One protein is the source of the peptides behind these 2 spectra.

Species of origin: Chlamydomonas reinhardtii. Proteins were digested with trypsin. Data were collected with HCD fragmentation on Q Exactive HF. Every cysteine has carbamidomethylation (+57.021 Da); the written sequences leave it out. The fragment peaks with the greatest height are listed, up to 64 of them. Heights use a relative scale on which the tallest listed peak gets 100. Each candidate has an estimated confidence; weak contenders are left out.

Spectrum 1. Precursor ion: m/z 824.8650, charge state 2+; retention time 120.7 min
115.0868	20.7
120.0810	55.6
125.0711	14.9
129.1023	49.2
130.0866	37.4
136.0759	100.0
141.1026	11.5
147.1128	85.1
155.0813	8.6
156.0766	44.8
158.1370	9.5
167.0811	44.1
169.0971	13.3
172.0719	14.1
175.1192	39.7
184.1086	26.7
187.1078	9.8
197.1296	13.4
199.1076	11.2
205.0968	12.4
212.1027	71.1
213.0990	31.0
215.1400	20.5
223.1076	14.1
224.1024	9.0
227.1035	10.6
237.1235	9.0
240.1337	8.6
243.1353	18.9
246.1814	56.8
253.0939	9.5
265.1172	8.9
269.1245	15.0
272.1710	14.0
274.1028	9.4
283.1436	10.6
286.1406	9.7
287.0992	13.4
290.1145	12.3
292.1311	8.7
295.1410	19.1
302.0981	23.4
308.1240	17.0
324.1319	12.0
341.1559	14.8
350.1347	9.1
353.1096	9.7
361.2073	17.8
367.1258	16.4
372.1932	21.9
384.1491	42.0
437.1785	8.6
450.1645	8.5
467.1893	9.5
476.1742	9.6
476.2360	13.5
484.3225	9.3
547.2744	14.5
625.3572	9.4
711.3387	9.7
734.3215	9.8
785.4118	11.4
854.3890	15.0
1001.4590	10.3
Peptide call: PNGDTYFGSYADDVK 99%
Assigned peaks: 147.1128 is y1 | 246.1814 is y2 | 361.2073 is y3 | 476.2360 is y4 | 547.2744 is y5 | 854.3890 is y8 | 1001.4590 is y9 | 212.1027 is b2 | 269.1245 is b3 | 384.1491 is b4 | 129.1023 is y1-H2O | 130.0866 is y1-NH3 | 367.1258 is b4-NH3 | 467.1893 is b5-H2O | 184.1086 is a2 | 172.0719 is int(NG) | 205.0968 is int(FG) | 237.1235 is int(TY-CO) | 265.1172 is int(TY) | 274.1028 is int(GDT) | 287.0992 is int(NGD) | 290.1145 is int(GSY-H2O) | 292.1311 is int(FGS) | 302.0981 is int(ADD) | 308.1240 is int(GSY) | 350.1347 is int(YAD) | 120.0810 is imm F | 136.0759 is imm Y

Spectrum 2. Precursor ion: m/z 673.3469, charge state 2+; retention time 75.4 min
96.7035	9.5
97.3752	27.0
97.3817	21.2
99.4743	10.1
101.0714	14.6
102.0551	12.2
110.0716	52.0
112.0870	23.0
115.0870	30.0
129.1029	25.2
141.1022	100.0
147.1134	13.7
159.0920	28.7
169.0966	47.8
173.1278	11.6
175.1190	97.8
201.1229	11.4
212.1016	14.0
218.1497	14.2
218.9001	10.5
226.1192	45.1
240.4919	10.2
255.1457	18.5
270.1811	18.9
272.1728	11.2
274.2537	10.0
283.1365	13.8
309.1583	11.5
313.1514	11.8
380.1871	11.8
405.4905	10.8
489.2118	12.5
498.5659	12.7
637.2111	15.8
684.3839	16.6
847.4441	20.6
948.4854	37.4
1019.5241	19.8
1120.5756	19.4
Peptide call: PAGTATYTLTGHR 99%
Assigned peaks: 175.1190 is y1 | 684.3839 is y6 | 847.4441 is y7 | 948.4854 is y8 | 1019.5241 is y9 | 1120.5756 is y10 | 169.0966 is b2 | 226.1192 is b3 | 309.1583 is b4-H2O | 380.1871 is b5-H2O | 141.1022 is a2 | 110.0716 is imm H | 112.0870 is imm R-NH3

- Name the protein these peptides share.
  Flagellar radial spoke protein 1 (RSP1, Q27YU0).

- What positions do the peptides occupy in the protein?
  PNGDTYFGSYADDVK (572-586), PAGTATYTLTGHR (700-712).

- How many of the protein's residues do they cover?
  The peptides cover 28 of the 814 residues, i.e. 3%.